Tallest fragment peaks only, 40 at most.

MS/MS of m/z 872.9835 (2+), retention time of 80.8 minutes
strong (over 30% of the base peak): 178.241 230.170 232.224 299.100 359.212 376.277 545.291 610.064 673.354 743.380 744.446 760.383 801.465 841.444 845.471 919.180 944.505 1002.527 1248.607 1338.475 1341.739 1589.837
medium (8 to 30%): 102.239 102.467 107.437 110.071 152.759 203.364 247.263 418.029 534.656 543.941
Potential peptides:
- [+229.1629]-EWQSLAGPPSSK[+229.1629] (99%)
Chemical formula: C73[13C]8H127N17[15N]2O23; Cleavages seen: 7 of 11; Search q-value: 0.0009; Protein: Peroxisomal bifunctional enzyme (EHHADH, A0ABI8A615); Taxon: Felis catus; Residues the ladder does not order: L5-A6, P8-S11
Matched peaks: 230.170 is cleaved tag, 359.212 is b(1)+, 376.277 is y(1)+, 545.291 is b(2)+, 673.354 is b(3)+, 744.446 is y(5)+, 760.383 is b(4)+, 801.465 is y(6)+, 944.505 is b(6)+

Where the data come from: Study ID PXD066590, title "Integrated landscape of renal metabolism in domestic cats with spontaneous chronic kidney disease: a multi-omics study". Taxon: Felis catus. The sample: material: kidney medulla. Proteins were subjected to digestion with trypsin. The instrument was Orbitrap Fusion Lumos.